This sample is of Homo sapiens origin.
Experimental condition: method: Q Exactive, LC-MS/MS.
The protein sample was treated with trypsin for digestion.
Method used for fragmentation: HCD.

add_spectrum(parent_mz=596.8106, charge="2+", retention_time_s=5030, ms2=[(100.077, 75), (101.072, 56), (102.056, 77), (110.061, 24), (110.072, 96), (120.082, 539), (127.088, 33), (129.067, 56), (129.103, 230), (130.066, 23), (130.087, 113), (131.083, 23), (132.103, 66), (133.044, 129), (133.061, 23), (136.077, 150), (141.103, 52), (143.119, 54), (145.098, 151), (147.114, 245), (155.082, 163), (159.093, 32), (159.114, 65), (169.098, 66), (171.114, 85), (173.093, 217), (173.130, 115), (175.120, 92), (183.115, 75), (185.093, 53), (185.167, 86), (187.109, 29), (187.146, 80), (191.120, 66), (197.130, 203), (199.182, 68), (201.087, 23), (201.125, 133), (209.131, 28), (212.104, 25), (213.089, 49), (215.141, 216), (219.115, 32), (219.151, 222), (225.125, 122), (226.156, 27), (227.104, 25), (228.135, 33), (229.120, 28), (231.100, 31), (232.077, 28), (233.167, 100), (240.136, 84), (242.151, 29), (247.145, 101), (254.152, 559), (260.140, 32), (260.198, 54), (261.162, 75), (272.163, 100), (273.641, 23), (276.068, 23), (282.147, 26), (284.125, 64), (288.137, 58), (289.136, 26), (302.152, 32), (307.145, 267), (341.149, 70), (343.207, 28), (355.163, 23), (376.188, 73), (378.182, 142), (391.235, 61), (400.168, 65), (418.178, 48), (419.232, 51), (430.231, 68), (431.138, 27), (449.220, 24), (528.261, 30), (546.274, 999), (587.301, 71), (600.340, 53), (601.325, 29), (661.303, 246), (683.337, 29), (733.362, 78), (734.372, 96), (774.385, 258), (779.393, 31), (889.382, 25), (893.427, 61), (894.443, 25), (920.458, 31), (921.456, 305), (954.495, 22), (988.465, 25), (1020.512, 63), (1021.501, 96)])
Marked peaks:
147.114: y1
307.145: y2
378.182: y3
449.220: y4
546.274: y5
273.641: y5 2+
661.303: y6
774.385: y7
921.456: y8
173.093: b2
272.163: b3
419.232: b4
129.103: y1-H2O
130.087: y1-NH3
289.136: y2-H2O
155.082: b2-H2O
254.152: b3-H2O
145.098: a2
391.235: a4
141.103: internal PA-CO
169.098: internal PA
173.130: internal TV-CO
183.115: internal TV-H2O
185.093: internal N(+0.98)P-CO
201.125: internal TV
213.089: internal N(+0.98)P
219.151: internal VF-CO
229.120: internal LN(+0.98)
232.077: internal AC(+57.02)
233.167: internal FL-CO
240.136: internal PAA
247.145: internal VF
261.162: internal FL
284.125: internal N(+0.98)PA
355.163: internal N(+0.98)PAA
376.188: internal FLN(+0.98)
400.168: internal PAAC(+57.02)
120.082: imm(F)
133.044: imm(C(cam))
Assignment: ATVFLN(+0.98)PAAC(+57.02)K - confident
Modifications: deamidation on N6 and carbamidomethylation on C10
Molecular formula: C53H85N13O16S
Calculated mass: 1191.5958 Da
Mass error: +9.1 ppm
Share of listed intensity explained: 65%
Bond coverage: 9 of 10
Protein match: Acylglycerol kinase, mitochondrial (AGK, Q53H12)
Measured neutral mass: 1191.607 Da